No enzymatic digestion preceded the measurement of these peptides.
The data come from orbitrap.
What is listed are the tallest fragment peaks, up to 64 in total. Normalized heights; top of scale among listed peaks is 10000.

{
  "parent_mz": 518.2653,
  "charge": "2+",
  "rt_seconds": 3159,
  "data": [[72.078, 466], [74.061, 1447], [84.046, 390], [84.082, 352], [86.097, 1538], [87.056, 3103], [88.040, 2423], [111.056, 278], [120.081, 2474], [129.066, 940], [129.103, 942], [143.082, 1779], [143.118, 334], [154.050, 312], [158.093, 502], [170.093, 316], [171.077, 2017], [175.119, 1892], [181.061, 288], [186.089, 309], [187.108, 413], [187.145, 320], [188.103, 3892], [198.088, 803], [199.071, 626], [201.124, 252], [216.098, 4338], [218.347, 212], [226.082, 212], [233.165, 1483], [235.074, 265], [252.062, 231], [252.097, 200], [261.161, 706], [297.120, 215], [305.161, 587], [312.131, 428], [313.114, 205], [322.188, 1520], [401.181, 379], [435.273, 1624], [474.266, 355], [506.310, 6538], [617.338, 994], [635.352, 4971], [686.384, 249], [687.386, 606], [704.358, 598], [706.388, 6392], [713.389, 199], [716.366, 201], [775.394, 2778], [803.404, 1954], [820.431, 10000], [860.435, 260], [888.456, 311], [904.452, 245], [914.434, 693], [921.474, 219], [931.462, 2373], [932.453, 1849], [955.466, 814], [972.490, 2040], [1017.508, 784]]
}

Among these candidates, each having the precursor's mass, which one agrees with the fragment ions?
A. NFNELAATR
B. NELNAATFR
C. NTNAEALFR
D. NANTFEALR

Pick C, NTNAEALFR.

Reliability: 0.99
Peak annotations: 74.06 [imm T]; 84.05 [imm E-18]; 86.10 [imm L/I]; 87.06 [a1]; 120.08 [imm F]; 158.09 [y1-17]; 175.12 [y1]; 186.09 [internal-NA]; 188.10 [a2]; 198.09 [b2-18]; 199.07 [b2-17]; 216.10 [b2]; 233.17 [internal-LF-28]; 261.16 [internal-LF]; 305.16 [y2-17]; 312.13 [b3-18]; 313.11 [b3-17]; 322.19 [y2]; 401.18 [b4]; 435.27 [y3]; 506.31 [y4]; 617.34 [y5-18]; 635.35 [y5]; 706.39 [y6]; 803.40 [y7-17]; 820.43 [y7]; 904.45 [y8-17]; 921.47 [y8]